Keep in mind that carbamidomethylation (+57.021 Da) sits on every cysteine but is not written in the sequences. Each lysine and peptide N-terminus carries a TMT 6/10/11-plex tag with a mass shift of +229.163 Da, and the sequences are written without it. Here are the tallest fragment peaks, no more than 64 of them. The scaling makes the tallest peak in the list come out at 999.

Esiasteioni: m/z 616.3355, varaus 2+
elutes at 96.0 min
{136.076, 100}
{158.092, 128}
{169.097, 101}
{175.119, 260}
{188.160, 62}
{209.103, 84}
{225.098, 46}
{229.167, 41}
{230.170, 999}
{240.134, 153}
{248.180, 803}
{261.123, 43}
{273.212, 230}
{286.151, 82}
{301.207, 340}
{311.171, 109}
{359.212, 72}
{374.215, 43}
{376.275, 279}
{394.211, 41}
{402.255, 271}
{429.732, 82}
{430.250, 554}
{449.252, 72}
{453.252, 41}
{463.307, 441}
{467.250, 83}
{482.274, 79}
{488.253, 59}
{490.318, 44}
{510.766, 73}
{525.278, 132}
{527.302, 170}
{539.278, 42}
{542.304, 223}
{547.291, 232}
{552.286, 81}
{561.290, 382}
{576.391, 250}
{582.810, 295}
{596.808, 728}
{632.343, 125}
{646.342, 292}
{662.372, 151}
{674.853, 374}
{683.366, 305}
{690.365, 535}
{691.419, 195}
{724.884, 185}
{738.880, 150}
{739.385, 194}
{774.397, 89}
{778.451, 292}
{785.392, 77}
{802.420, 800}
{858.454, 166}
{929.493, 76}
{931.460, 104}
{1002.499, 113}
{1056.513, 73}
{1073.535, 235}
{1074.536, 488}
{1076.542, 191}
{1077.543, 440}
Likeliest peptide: AEPYPAAAGR
Confidence: confident
Other candidates: none in contention
PTMs: only the fixed ones; Error: +0.4 ppm; Backbone bonds with an ion: 7 of 9; Source protein: Nuclear receptor subfamily 2 group F member 6 (NR2F6, P10588); Measured neutral mass: 1230.656 Da; Order taken from the database: P5-A6, A8-G9
Matched peaks:
{136.076, 100} [Y immonium]
{158.092, 128} [y1-NH3]
{169.097, 101} [?]
{175.119, 260} [y1]
{188.160, 62} [?]
{209.103, 84} [?]
{225.098, 46} [?]
{229.167, 41} [?]
{230.170, 999} [whole tag]
{240.134, 153} [internal PAA]
{248.180, 803} [?]
{261.123, 43} [?]
{273.212, 230} [a1]
{286.151, 82} [y3-NH3]
{301.207, 340} [b1]
{311.171, 109} [internal PAAA]
{359.212, 72} [?]
{374.215, 43} [y4]
{376.275, 279} [?]
{394.211, 41} [?]
{402.255, 271} [a2]
{429.732, 82} [?]
{430.250, 554} [b2]
{449.252, 72} [?]
{453.252, 41} [?]
{463.307, 441} [?]
{467.250, 83} [?]
{482.274, 79} [?]
{488.253, 59} [?]
{490.318, 44} [?]
{510.766, 73} [?]
{525.278, 132} [y6-NH3]
{527.302, 170} [b3]
{539.278, 42} [?]
{542.304, 223} [y6]
{547.291, 232} [?]
{552.286, 81} [?]
{561.290, 382} [?]
{576.391, 250} [?]
{582.810, 295} [?]
{596.808, 728} [?]
{632.343, 125} [?]
{646.342, 292} [?]
{662.372, 151} [a4]
{674.853, 374} [?]
{683.366, 305} [?]
{690.365, 535} [b4]
{691.419, 195} [?]
{724.884, 185} [?]
{738.880, 150} [?]
{739.385, 194} [?]
{774.397, 89} [?]
{778.451, 292} [?]
{785.392, 77} [y8-NH3]
{802.420, 800} [y8]
{858.454, 166} [b6]
{929.493, 76} [b7]
{931.460, 104} [y9]
{1002.499, 113} [?]
{1056.513, 73} [?]
{1073.535, 235} [?]
{1074.536, 488} [?]
{1076.542, 191} [?]
{1077.543, 440} [?]

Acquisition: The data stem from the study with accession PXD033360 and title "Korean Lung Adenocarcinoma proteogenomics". Sampled organism(s): Homo sapiens. Conditions of this sample: material: lung tissue; clinical group: never-smoker lung adenocarcinoma without EGFR or ALK alteration; extract: tryptic peptides, high-pH reversed-phase fraction, global proteome; fraction: 22. Proteolysis was carried out with trypsin. Instrument = Q Exactive; fragmentation = HCD.